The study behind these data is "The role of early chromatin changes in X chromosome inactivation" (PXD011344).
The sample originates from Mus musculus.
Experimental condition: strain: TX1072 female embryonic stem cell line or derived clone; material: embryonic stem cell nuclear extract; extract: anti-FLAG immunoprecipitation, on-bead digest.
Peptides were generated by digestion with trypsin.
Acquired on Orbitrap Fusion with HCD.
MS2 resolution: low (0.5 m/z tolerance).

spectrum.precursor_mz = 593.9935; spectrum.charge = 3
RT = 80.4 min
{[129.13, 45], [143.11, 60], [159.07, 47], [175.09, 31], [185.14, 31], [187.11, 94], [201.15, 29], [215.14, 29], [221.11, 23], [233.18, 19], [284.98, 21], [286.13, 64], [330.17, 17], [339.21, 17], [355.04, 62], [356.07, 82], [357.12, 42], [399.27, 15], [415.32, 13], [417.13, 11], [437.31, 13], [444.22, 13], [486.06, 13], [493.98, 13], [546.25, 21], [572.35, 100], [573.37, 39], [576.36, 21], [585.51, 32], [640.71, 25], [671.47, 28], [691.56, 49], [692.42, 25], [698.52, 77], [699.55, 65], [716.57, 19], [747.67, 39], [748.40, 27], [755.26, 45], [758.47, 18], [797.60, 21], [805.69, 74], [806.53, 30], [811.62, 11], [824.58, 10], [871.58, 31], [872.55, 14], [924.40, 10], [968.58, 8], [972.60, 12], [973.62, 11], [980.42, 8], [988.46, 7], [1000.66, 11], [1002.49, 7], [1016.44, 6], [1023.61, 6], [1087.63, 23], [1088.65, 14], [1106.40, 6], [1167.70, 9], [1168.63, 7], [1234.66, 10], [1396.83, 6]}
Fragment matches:
mz,ion
572.35,y5
671.47,y6
871.58,y8
1000.66,y9
1087.63,y10
1234.66,y11
691.56,y12^2+
747.67,y13^2+
797.60,y14^2+
187.11,b2
286.13,b3
399.27,b4
546.25,b5
129.13,y1-18
159.07,a2
968.58,a9
573.37,y5 isotope
872.55,y8 isotope
1088.65,y10 isotope
Match: DAVLFFSESLVPTARK
Est. probability: 0.99
Competing matches: none
Modified residues: none
Elemental formula: C82H130N20O24
Explained intensity: 38%
Cleavages seen: 9 of 15
Protein's organism: Mus musculus
Measured neutral mass: 1778.959 Da
Residues whose order the peaks leave open: D1-A2, S9-L10, P12-K16